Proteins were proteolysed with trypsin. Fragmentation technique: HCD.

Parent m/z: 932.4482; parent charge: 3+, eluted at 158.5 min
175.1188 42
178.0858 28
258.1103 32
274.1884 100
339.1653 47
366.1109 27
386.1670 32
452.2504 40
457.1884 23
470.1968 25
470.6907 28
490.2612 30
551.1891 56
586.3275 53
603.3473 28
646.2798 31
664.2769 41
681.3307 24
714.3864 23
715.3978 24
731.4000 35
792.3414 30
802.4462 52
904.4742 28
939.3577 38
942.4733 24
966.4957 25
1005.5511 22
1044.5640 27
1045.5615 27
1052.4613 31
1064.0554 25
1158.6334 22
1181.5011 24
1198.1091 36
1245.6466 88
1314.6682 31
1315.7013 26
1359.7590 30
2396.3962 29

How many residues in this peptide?
A total of 23 residues.

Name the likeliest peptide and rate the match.
1. [Acetyl]-YC[Carbamidomethyl]GQLQM[Oxidation]IQEQISNLEAQITDVR (prob. 90%)

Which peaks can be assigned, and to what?
274.1884: y2
1245.6466: y11
551.1891: b4
586.3275: y5-17
802.4462: y7
175.1188: y1
664.2769: b5
939.3577: b7
731.4000: y6
258.1103: internal-QE
386.1670: internal-QEQ
1052.4613: b8
792.3414: b6
490.2612: y4
603.3473: y5
178.0858: a1
1045.5615: y9 iso1
1044.5640: y9
366.1109: b2
714.3864: y6-17
1158.6334: y10

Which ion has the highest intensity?
Assignment for m/z 274.1884: y2, i.e. the last 2 residues (VR), charge 1+.

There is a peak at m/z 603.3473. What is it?
The ion at m/z 603.3473 is y5, corresponding to the last 5 residues (ITDVR), charge 1+.

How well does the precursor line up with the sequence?
Calculated m/z 932.4495 implies an error of -1.4 ppm.

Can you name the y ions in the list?
y1, y2, y4, y5, y6, y7, y9, y10 and y11.